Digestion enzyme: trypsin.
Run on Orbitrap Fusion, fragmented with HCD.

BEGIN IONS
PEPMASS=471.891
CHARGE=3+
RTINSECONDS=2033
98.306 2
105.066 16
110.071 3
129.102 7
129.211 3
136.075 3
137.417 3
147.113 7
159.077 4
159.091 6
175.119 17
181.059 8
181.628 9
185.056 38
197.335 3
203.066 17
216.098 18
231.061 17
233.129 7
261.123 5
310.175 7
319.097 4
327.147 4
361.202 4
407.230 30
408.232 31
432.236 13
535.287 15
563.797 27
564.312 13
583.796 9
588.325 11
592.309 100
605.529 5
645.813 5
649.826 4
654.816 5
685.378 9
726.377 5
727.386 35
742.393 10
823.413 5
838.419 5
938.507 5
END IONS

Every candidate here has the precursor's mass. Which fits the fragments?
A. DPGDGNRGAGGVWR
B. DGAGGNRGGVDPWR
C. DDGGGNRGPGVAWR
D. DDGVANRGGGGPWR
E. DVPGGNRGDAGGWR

Which one? C, DDGGGNRGPGVAWR.

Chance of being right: 0.99
Assigned peaks: 175.12 y1; 361.20 y2; 432.24 y3; 588.33 y5; 685.38 y6; 742.39 y7; 535.29 y10^2+; 563.80 y11^2+; 592.31 y12^2+; 649.83 y13^2+; 231.06 b2; 583.80 y12-NH3^2+; 203.07 a2; 159.09 immonium W